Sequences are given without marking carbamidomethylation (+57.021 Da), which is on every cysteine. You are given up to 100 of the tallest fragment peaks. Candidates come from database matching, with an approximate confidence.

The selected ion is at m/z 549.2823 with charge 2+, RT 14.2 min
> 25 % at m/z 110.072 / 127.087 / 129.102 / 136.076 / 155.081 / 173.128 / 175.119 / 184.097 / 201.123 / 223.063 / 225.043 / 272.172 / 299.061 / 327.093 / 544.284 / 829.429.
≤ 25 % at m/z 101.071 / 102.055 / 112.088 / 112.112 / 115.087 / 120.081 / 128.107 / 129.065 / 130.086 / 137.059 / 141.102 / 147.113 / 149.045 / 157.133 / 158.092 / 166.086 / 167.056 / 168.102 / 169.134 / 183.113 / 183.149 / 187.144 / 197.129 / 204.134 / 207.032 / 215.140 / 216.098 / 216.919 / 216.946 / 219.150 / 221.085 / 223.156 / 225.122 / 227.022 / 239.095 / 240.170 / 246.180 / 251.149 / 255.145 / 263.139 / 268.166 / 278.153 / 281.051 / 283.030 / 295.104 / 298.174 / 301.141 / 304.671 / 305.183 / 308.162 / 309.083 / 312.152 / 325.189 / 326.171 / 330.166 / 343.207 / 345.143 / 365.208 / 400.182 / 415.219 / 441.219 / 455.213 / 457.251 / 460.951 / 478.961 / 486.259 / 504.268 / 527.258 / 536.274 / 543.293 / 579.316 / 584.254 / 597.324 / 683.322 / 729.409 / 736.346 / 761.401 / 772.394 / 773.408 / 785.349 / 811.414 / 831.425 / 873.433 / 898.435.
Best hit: [Gln->pyro-Glu]-QLTK[Succinyl]SNAPR
How sure: 0.99
Modified residues: cyclisation to pyroglutamate on the N-terminus and succinylation on K4
Elemental formula: C46H76N14O17
Bonds covered: 7 of 8
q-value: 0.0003
Organism: Mus musculus
Observed mass: 1096.550 Da
Fragment ions: [(175.12, "y1 +R"), (272.17, "y2 +P"), (343.21, "y3 +A"), (457.25, "y4 +N"), (544.28, "y5 +S"), (772.39, "y6 +K[Succinyl]"), (873.43, "y7 +T"), (225.12, "b2 +[Gln->pyro-Glu]-QL"), (326.17, "b3 +T"), (158.09, "y1-NH3"), (255.15, "y2-NH3"), (527.26, "y5-NH3"), (308.16, "b3-H2O"), (536.27, "b4-H2O"), (312.15, "b5-H2O^2"), (197.13, "a2"), (298.17, "a3"), (101.07, "imm. Q"), (112.09, "imm. R-NH3")]

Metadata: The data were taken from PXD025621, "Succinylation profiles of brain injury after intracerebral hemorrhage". Organism(s): Mus musculus. The study asks how lysine succinylation of brain proteins changes after intracerebral hemorrhage in mice. Hemorrhage was induced by collagenase injection into the left striatum, with saline-injected sham controls. Brain tissue was taken 3 days later for label-free quantitative succinylproteomics, with three biological replicates per group. Conditions of this sample: strain: C57BL/6; material: brain tissue; treatment: sham (saline injection); time: 3 days after surgery; extract: succinyllysine-enriched peptides. The proteins had been digested by trypsin. Instrument = Q Exactive HF; fragmentation = HCD.